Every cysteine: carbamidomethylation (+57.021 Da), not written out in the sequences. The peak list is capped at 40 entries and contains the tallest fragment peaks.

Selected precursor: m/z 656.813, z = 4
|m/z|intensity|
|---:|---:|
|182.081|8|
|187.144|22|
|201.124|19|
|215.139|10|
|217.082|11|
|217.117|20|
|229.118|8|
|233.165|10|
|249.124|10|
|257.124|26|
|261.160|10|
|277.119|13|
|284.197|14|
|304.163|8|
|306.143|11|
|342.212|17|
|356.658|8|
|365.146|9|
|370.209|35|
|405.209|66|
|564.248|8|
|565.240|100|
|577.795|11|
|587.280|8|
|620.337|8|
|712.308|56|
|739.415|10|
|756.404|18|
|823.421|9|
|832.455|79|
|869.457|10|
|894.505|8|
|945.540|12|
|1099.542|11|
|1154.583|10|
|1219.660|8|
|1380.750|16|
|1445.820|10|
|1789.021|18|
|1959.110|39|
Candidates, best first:
1) LGLFESQLEHLLSEDSNFCTER	0.90
Modified residues: only the fixed ones; Intensity explained: 37%; Cleavages seen: 7 of 21; Source protein: Chitin-binding type-2 domain-containing protein (NEMVEDRAFT_v1g180912, A7RQV4); Taxon: Nematostella vectensis
Matched peaks:
284.197	b3
304.163	y2
356.658	y5²⁺
405.209	y3
565.240	y4
577.795	b10²⁺
712.308	y5
1154.583	b10
1380.750	b12

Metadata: The analysed material came from Nematostella vectensis. The protease used was trypsin. Mass spectrometer: Q Exactive. Fragment peaks have been charge-reduced to 1+ wherever their charge could be determined.